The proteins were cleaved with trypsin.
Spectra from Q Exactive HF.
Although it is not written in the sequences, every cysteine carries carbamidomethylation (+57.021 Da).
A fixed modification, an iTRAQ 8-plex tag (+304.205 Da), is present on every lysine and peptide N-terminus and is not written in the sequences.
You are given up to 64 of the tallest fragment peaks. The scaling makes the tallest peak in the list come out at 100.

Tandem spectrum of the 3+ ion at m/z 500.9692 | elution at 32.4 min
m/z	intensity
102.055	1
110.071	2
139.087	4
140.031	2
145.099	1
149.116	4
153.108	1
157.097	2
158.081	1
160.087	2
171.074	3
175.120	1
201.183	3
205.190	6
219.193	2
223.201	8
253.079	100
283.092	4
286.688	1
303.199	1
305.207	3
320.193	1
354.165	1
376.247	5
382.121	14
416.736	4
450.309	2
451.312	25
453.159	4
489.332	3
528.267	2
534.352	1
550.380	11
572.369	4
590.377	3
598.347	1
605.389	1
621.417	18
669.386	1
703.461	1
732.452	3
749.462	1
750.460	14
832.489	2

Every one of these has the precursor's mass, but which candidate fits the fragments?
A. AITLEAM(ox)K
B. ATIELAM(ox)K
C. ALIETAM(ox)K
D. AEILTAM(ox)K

A, AITLEAM(ox)K. Matched ions (b and y): 7 for A, 5 for B, 5 for C and 4 for D.

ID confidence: near certain
Fragment ions: [(451.31, "y1"), (598.35, "y2"), (669.39, "y3"), (376.25, "b1"), (489.33, "b2"), (590.38, "b3"), (703.46, "b4"), (534.35, "y2-CH4SO"), (605.39, "y3-CH4SO"), (572.37, "b3-H2O"), (102.06, "imm(E)")]